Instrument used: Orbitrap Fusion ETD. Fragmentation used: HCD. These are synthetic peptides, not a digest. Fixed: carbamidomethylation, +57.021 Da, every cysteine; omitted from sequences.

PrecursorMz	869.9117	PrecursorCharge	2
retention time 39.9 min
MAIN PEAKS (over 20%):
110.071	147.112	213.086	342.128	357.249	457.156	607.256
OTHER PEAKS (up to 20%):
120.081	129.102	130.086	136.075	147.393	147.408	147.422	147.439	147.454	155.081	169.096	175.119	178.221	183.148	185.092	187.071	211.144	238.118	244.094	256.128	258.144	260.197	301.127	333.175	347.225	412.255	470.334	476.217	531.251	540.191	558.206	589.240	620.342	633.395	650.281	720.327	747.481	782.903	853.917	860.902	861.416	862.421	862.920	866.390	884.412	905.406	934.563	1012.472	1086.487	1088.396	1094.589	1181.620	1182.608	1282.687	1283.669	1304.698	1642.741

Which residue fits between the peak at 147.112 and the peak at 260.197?
Gap 113.085: leucine or isoleucine (L/I), residue mass 113.084.

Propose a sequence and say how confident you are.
{"PDEDTSCSTIYLPLK": 0.99}

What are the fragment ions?
y1	147.112
y2	260.197
y3	357.249
y4	470.334
y5	633.395
y8	934.563
y9	1094.589
y10	1181.620
b2	213.086
b3	342.128
b4	457.156
b5	558.206
y1-H2O	129.102
y1-NH3	130.086
b5-H2O	540.191
a2	185.092
parent-H2O++	860.902
int. LP-CO	183.148
int. LP	211.144
immonium Y	136.075
parent-H2O++ isotope	861.416
y10 isotope	1182.608

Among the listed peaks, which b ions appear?
b2, b3, b4 and b5.

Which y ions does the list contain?
y1, y2, y3, y4, y5, y8, y9 and y10.